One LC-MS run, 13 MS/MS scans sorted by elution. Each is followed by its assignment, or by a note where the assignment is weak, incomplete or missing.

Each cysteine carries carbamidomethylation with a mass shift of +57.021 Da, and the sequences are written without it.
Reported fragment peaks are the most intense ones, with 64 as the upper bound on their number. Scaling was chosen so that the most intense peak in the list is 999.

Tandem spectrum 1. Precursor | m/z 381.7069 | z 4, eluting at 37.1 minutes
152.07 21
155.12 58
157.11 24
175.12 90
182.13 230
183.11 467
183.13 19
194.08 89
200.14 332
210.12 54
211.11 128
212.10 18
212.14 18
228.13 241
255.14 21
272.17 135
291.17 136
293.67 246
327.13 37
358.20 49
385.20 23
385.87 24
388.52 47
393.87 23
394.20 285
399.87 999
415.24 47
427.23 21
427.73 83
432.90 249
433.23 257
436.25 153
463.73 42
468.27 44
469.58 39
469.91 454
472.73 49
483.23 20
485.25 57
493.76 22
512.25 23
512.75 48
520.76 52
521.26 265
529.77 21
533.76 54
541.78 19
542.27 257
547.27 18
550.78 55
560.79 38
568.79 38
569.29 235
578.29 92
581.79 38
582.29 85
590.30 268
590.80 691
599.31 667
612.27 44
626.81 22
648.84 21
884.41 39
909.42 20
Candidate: VQVPNDRETGRPR
Confidence: 0.98
Alternative assignments: none found
Calculated mass: 1522.7964 Da | Bonds covered: 9 of 12 | Residues whose order the peaks leave open: V1-Q2, T9-R11
Ion assignments: y1-H2O (157.11), y1 (175.12), a2 (200.14), b2-H2O (210.12), b2-NH3 (211.11), internal-PN (212.10), b2 (228.13), y2-NH3 (255.14), y2 (272.17), y7+++ (291.17), y5++ (293.67), internal-PND (327.13), y6++ (358.20), y10+++ (399.87), y7-NH3++ (427.73), y11+++ (432.90), y11+++ isotope (433.23), y7++ (436.25), y4-NH3 (468.27), y8-NH3++ (485.25), y8++ (493.76), y9-H2O++ (541.78), y9-NH3++ (542.27), y9++ (550.78), y10-H2O++ (590.30), y10-NH3++ (590.80), y10++ (599.31), internal-PNDRE (612.27), y11++ (648.84)

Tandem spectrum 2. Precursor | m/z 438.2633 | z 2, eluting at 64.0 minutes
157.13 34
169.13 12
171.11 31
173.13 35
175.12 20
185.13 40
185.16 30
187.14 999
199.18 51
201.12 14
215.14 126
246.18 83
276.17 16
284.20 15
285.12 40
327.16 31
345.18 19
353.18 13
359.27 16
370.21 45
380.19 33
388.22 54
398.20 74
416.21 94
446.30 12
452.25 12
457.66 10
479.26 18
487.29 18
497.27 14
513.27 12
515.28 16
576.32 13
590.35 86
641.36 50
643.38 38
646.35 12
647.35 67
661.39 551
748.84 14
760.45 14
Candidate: TIAGSSLVK
Confidence: 0.80
Alternative assignments: none found
Ion assignments: internal-IA-CO (157.13), internal-SL-CO (173.13), internal-IA (185.13), a2 (187.14), internal-SL (201.12), b2 (215.14), y2 (246.18), internal-GSSL (345.18), y3 (359.27), y6 (590.35), y7-H2O (643.38), y7 (661.39)

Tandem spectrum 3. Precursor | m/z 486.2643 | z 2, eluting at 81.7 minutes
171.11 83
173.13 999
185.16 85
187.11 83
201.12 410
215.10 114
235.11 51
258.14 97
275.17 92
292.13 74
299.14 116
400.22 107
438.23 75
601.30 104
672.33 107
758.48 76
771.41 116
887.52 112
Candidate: SLVAYYQK
Confidence: 0.95
Alternative assignments: none found
Calculated mass: 970.5124 Da | Bonds covered: 5 of 7 | Residues whose order the peaks leave open: S1-L2, Q7-K8
Ion assignments: internal-VA (171.11), a2 (173.13), b2 (201.12), internal-AY (235.11), y2-NH3 (258.14), y2 (275.17), internal-YQ (292.13), y3 (438.23), y4 (601.30), y5 (672.33), y6 (771.41)

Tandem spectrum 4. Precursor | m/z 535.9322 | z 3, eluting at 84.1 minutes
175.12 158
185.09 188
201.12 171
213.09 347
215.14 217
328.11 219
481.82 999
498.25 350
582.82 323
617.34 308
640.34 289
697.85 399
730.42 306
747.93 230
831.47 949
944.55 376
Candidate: GGPDDGYLTIQRGEK
Confidence: 0.99
Alternative assignments: none found
Calculated mass: 1604.7794 Da | Bonds covered: 7 of 14 | Residues whose order the peaks leave open: G1-P3, G6-Y7, Q11-K15
Ion assignments: internal-PD-CO (185.09), internal-PD (213.09), internal-LT (215.14), internal-PDD (328.11), y10++ (582.82), y5 (617.34), y11++ (640.34), y12++ (697.85), y6 (730.42), y7 (831.47), y8 (944.55)

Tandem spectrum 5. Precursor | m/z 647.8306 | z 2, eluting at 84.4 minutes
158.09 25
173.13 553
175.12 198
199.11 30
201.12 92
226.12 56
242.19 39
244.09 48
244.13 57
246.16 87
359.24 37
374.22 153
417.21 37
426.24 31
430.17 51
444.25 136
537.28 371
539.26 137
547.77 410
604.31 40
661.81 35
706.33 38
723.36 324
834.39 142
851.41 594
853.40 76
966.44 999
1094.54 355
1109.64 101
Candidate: no peptide assigned

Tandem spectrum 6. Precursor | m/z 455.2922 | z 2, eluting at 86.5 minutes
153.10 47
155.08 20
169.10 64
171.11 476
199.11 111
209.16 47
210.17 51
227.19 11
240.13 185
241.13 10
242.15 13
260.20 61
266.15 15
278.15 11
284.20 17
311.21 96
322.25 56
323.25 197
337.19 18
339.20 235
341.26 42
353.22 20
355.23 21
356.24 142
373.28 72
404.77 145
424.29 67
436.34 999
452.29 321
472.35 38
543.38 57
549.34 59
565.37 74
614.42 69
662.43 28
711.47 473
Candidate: TPPAAVLIK
Confidence: 0.99
Alternative assignments: none found
Calculated mass: 908.5695 Da | Bonds covered: 7 of 8 | Residues whose order the peaks leave open: I8-K9
Ion assignments: a2 (171.11), b2 (199.11), internal-PAA (240.13), internal-AAV (242.15), y2 (260.20), internal-PPA (266.15), b3-H2O (278.15), internal-AVL (284.20), internal-PPAA (337.19), internal-PAAV (339.20), internal-AAVL (355.23), y7++ (356.24), y3 (373.28), y8++ (404.77), internal-PAAVL (452.29), y4 (472.35), y5 (543.38), internal-PPAAVL (549.34), internal-PAAVLI (565.37), y6 (614.42), y7 (711.47)

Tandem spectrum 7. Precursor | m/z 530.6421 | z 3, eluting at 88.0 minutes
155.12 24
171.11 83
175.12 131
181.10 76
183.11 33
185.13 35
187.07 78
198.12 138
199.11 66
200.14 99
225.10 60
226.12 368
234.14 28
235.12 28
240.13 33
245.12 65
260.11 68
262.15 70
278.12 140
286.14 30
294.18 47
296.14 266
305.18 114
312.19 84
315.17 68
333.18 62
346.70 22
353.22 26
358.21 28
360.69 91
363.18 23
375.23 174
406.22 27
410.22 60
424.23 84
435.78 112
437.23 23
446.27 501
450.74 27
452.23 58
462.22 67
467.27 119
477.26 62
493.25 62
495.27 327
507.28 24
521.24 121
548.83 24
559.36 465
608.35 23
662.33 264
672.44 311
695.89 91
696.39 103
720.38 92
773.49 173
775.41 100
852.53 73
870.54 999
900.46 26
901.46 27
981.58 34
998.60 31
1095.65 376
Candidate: AKASHPQPTLLALSR
Confidence: 0.99
Alternative assignments: none found
Calculated mass: 1588.9049 Da | Bonds covered: 12 of 14 | Residues whose order the peaks leave open: A1-K2, A3-S4
Ion assignments: internal-PT-CO (171.11), y1 (175.12), internal-PT-H2O (181.10), b2-NH3 (183.11), internal-LA (185.13), internal-PQ-CO (198.12), internal-PT (199.11), b2 (200.14), internal-SH (225.10), internal-PQ (226.12), internal-HP (235.12), y2-NH3 (245.12), y2 (262.15), internal-ASH-H2O (278.12), internal-PTL-H2O (294.18), internal-ASH (296.14), internal-PTL (312.19), b4 (358.21), b7++ (360.69), internal-HPQ (363.18), y3 (375.23), internal-KASH (424.23), y8++ (435.78), y4 (446.27), b9-H2O++ (450.74), a5 (467.27), b5-H2O (477.26), b5 (495.27), y5 (559.36), y6 (672.44), y13++ (695.89), y13++ isotope (696.39), b7 (720.38), y7 (773.49), y8-H2O (852.53), y8 (870.54), b9-H2O (900.46), b9-H2O isotope (901.46), y9-NH3 (981.58), y9 (998.60), y10 (1095.65)
Further peaks fit a co-eluting peptide: EGVISLEEGK (2+, m/z 530.78): b2 (187.07), b3 (286.14), y3 (333.18), y4 (462.22), y6 (662.33)

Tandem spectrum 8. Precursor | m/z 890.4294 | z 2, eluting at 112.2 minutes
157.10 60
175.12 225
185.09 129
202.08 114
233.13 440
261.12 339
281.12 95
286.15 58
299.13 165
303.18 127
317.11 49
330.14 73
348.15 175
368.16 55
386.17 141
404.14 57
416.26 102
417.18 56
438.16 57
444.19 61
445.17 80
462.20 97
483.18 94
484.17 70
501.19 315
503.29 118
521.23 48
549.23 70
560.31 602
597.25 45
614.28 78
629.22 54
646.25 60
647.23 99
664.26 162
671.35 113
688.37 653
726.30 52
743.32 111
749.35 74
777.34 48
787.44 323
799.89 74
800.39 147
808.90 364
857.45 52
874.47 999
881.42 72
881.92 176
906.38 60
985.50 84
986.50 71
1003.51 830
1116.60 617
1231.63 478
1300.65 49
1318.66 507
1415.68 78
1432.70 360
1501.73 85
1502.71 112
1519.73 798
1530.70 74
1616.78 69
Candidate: unassigned

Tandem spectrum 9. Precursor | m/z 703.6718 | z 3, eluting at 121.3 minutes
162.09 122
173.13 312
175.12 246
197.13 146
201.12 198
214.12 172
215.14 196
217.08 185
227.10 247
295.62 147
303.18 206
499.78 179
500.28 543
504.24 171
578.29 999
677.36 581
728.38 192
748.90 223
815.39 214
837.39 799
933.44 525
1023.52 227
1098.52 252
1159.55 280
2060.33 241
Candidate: DTFGRLNEPEICVSTTNR
Confidence: 0.90
Alternative assignments: none found
Calculated mass: 2107.9957 Da | Bonds covered: 7 of 17 | Residues whose order the peaks leave open: D1-T2, F3-E8, P9-E10, S14-N17
Ion assignments: y1 (175.12), b2 (217.08), internal-EP (227.10), y5 (578.29), y6 (677.36), y7 (837.39), b8 (933.44), b10 (1159.55)

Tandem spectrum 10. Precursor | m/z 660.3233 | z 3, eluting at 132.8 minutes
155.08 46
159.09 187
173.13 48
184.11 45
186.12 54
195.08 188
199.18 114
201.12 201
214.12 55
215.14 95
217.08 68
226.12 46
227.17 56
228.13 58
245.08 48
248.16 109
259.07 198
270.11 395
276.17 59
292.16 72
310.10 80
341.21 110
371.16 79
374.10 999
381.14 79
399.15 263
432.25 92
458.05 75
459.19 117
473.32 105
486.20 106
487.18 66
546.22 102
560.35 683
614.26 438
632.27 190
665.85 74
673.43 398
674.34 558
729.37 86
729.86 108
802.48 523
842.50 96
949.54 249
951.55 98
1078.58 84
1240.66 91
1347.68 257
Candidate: no peptide assigned

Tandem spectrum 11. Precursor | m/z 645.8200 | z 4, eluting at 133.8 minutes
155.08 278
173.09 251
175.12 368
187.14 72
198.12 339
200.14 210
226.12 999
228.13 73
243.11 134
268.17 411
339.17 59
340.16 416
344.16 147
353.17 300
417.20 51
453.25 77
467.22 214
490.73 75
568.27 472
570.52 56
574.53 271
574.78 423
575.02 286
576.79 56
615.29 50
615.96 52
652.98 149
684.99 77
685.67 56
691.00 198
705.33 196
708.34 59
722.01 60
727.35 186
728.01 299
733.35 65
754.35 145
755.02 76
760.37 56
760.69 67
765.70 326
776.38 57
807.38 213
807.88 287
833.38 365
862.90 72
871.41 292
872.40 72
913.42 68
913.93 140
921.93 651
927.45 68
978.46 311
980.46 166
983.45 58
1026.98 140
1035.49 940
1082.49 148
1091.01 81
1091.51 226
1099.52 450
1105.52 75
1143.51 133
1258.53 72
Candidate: ATLPQNLTQAQRDYFGAHTYER
Confidence: 0.99
Alternative assignments: none found
Calculated mass: 2579.2517 Da | Bonds covered: 17 of 21 | Residues whose order the peaks leave open: A1-T2, A10-R12, Y20-E21
Ion assignments: b2-H2O (155.08), b2 (173.09), y1 (175.12), internal-PQ-CO (198.12), internal-NL-CO (200.14), internal-PQ (226.12), internal-NL (228.13), internal-QN (243.11), b3-H2O (268.17), internal-PQN (340.16), y5-H2O++ (344.16), y5++ (353.17), y7++ (417.20), internal-LPQN (453.25), y3 (467.22), y8++ (490.73), y4 (568.27), y19++++ (574.53), y19++++ isotope (574.78), y19++++ 2nd isotope (575.02), y5 (705.33), y18+++ (733.35), y19+++ (765.70), y6 (776.38), y13++ (807.38), y13++ isotope (807.88), y7 (833.38), y14-NH3++ (862.90), y14++ (871.41), y15-NH3++ (913.42), y15-NH3++ isotope (913.93), y15++ (921.93), y16++ (978.46), y8 (980.46), y17-NH3++ (1026.98), y17++ (1035.49), y18-NH3++ (1091.01), y18++ (1099.52), y9 (1143.51), y10 (1258.53)

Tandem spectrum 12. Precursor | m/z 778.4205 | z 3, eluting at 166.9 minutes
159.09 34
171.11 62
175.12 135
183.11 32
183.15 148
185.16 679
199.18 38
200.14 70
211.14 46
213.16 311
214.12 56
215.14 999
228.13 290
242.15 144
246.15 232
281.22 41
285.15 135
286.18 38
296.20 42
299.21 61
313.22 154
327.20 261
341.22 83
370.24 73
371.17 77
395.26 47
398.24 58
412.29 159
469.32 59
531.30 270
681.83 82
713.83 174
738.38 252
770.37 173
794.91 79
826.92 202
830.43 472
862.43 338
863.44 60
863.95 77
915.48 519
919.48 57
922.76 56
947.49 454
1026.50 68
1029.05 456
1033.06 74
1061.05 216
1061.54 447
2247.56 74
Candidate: VLGGIGIAIISTSSGIM[+15.9949]TDREAR
Confidence: 0.90
Alternative assignments: none found
Calculated mass: 2332.2420 Da | Bonds covered: 10 of 22 | Residues whose order the peaks leave open: V1-L2, G6-I7, S11-D19, R20-E21
Ion assignments: y1 (175.12), a2 (185.16), b2 (213.16), internal-LGG (228.13), internal-GIA (242.15), y2 (246.15), internal-GGIG (285.15), a4 (299.21), b4 (327.20), internal-LGGI (341.22), y4 (531.30), y13-CH4SO++ (681.83), y13++ (713.83), y14-CH4SO++ (738.38), y14++ (770.37), y15-CH4SO++ (794.91), y15++ (826.92), y16-CH4SO++ (830.43), y16++ (862.43), y18-CH4SO++ (915.48), y18++ (947.49), y21-CH4SO++ (1029.05), y21++ (1061.05), y21++ isotope (1061.54)

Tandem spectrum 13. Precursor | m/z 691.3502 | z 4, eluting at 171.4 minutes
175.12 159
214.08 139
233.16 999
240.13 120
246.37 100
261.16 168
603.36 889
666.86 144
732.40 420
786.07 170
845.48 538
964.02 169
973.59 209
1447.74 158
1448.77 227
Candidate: IFM[+15.9949]GSM[+15.9949]HGPLLVDTEEKLEPIFAR
Confidence: 0.90
Alternative assignments: none found
Calculated mass: 2761.3819 Da | Bonds covered: 9 of 23 | Residues whose order the peaks leave open: I1-F2, M3-H7, G8-V12, T14-E16, P20-A23
Ion assignments: y1 (175.12), a2 (233.16), b2 (261.16), y5 (603.36), y11++ (666.86), y6 (732.40), y7 (845.48), y17++ (964.02), y8 (973.59), y12 (1447.74)

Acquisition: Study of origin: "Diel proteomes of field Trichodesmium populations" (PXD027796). Sample details: organism: Trichodesmium; material: colonies of mixed morphology; setting: open ocean surface, subtropical Atlantic; extract: SDS protein extract, tryptic digest. Digest: trypsin. Measurements were performed with Q Exactive HF as the instrument.